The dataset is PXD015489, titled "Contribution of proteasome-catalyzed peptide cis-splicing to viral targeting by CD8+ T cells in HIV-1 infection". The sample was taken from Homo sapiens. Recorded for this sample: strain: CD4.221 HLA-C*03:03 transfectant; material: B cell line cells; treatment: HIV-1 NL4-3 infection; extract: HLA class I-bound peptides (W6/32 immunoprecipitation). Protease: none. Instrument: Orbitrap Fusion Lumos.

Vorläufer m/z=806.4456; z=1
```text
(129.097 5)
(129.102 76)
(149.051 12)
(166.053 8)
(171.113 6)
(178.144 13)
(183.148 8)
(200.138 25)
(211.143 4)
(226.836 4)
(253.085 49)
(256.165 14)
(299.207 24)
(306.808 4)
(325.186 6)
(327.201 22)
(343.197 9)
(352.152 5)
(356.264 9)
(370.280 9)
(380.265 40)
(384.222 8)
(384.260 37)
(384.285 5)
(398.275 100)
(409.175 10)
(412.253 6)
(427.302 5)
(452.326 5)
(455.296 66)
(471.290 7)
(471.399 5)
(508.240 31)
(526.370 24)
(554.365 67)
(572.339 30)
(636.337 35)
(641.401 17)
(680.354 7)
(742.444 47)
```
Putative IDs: {"VAKVGVSM[+15.9949]": "99%"}
Mods: oxidation on M8 | Formula: C34H63N9O11S | Theoretical neutral mass: 805.4368 Da | Explained intensity: 76% | Backbone bonds with an ion: 6 of 7 | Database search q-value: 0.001 | Source protein: Transmembrane protein 14C (TMEM14C, Q9P0S9) | Location: 100-107 | Neutral mass: 805.438 Da | Residues the ladder does not order: V1-A2
Fragment ions:
y1	166.05
b2	171.11
internal-AK	200.14
y2	253.09
internal-VGV	256.17
b3	299.21
internal-VGVS	343.20
y3	352.15
a4	370.28
b4-H2O	380.27
internal-KVGV	384.26
b4	398.28
y4	409.18
a5	427.30
b5	455.30
y5	508.24
a6	526.37
b6	554.37
y6-CH4SO	572.34
y6	636.34
b7	641.40
precursor-CH4SO	742.44